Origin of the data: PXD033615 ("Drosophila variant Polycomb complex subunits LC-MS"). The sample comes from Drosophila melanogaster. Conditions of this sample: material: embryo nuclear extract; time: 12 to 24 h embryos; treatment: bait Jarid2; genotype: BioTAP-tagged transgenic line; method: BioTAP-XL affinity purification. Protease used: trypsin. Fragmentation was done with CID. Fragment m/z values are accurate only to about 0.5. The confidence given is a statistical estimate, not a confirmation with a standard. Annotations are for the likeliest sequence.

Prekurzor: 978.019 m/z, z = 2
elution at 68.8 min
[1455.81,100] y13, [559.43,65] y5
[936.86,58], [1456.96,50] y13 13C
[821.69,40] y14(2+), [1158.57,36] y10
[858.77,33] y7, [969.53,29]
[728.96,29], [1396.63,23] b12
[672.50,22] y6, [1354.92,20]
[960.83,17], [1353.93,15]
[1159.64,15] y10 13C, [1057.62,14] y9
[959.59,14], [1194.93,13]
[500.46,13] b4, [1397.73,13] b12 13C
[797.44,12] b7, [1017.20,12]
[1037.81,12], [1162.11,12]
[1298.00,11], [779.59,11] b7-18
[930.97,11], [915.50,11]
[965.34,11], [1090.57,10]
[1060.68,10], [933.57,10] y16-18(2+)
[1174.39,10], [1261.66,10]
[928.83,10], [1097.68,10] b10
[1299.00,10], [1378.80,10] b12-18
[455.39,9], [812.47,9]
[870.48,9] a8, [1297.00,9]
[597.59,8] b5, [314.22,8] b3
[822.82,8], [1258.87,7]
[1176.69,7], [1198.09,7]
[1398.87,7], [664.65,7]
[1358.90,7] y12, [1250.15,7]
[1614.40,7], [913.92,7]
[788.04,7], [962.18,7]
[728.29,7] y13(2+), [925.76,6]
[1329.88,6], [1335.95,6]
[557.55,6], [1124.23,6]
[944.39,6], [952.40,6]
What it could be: {"ALEWPSLTAQWLPDVTK": 0.99}
Modified residues: none; Formula: C92H139N21O26; Theoretical neutral mass: 1954.0200 Da; Measured neutral mass: 1954.023 Da; Termini: one end was not made by the enzyme; Order not fixed by the main ion series: A1-E3, S6-L7, A9-Q10, P13-K17